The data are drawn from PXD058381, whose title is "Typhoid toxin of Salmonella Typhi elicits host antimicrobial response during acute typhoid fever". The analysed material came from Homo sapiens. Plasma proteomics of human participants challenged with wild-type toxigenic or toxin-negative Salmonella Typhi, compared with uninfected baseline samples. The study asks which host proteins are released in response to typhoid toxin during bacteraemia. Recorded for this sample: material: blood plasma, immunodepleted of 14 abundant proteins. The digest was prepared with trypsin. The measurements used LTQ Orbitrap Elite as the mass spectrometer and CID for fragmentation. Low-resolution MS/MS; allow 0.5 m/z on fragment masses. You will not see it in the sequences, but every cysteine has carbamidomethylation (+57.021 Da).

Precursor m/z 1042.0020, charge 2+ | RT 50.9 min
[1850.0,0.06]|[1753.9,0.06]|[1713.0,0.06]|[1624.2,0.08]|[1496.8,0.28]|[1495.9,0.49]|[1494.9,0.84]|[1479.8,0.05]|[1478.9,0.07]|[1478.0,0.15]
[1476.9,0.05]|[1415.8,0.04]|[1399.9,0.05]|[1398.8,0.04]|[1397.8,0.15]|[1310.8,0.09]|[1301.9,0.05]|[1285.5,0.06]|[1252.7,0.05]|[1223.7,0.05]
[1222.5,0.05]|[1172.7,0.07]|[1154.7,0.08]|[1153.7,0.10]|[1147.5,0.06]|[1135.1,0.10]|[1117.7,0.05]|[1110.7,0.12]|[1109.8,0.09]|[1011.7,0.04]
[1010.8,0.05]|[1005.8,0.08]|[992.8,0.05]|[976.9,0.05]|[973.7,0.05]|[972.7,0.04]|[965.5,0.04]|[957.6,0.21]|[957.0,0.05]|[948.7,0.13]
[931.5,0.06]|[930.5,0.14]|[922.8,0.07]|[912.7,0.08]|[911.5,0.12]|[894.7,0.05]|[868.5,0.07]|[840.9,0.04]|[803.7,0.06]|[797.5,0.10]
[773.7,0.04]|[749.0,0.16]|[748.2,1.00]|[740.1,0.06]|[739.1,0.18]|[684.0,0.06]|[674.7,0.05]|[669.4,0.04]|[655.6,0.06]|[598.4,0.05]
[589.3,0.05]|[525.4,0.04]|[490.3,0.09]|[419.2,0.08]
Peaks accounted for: b_5+ at 589.3, y_5+ at 598.4, y_6+ at 669.4, y_14-H2O++ at 739.1, y_14++ at 748.2, y_8+ at 797.5, y_9+ at 911.5, y_9+ iso1 at 912.7, b_8+ at 930.5, b_8+ iso1 at 931.5, y_17++ at 957.0, y_18++ at 992.8, y_11+ at 1153.7, b_10+ at 1172.7, y_13+ at 1397.8, y_13+ iso1 at 1398.8, y_14-H2O+ at 1476.9, y_14+ at 1494.9, y_14+ iso1 at 1495.9, b_16+ at 1713.0, b_17+ at 1850.0
Call: VACEEPPFIENGAANLHSK
ID confidence: 99%
Chemical formula: C90H139N25O30S | Cleavages seen: 11 of 18 | Source protein: Coagulation factor XIII B chain (F13B, P05160) | Residues: 334-352 | Taxon: Homo sapiens | Precursor neutral mass: 2081.989 Da | Order taken from the database: C3-E5, P7-F8, I9-E10, G12-A13, N15-L16, S18-K19